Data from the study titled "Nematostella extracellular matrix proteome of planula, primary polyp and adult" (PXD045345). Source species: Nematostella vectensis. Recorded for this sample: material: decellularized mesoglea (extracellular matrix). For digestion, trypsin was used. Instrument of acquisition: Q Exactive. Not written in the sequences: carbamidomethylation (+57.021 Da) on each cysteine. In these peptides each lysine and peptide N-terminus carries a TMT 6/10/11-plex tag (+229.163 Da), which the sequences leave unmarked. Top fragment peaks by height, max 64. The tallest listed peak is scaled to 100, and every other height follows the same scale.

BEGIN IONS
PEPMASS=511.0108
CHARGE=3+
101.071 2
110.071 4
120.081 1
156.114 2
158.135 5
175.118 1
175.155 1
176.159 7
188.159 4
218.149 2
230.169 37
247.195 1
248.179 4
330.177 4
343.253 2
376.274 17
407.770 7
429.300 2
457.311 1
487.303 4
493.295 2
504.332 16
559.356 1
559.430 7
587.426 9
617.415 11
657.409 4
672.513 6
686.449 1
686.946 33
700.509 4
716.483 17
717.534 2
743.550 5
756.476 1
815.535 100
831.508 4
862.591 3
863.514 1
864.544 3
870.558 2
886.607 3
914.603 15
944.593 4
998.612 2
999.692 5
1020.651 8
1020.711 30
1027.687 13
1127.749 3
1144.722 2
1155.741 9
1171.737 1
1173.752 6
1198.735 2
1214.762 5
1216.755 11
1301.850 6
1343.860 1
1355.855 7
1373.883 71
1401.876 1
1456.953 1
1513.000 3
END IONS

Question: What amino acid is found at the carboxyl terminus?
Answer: K, lysine.

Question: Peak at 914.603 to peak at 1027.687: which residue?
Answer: A difference of 113.084 is observed; it matches leucine or isoleucine (L/I), residue mass 113.084.

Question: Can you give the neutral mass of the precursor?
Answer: Neutral mass = 3 × (m/z − 1.00728) = 1530.011 Da.

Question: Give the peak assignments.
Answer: y1 +K = 376.27; y2 +Q = 504.33; y3 +L = 617.42; y4 +V = 716.48; y5 +D = 831.51; y6 +L = 944.59; b1 +K = 587.43; b2 +L = 700.51; b3 +D = 815.54; b4 +V = 914.60; b5 +L = 1027.69; b6 +Q = 1155.74; y2-NH3 = 487.30; a1 = 559.43; a2 = 672.51; a4 = 886.61; a5 = 999.69; a6 = 1127.75; Q immonium = 101.07; cleaved tag = 230.17

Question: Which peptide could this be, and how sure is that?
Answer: KLDVLQK
Reliability: firm, 99%

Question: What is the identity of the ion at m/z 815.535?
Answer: The ion at m/z 815.535 is b3, corresponding to the first 3 residues (KLD), charge 1+.

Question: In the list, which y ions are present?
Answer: y1, y2, y3, y4, y5 and y6.

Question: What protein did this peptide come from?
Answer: 2,4-dienoyl-CoA reductase, mitochondrial (NEMVEDRAFT_v1g235656, A7SLI5), residues 89 to 95.

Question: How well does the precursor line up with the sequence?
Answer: Calc. m/z 511.0111, error -0.5 ppm.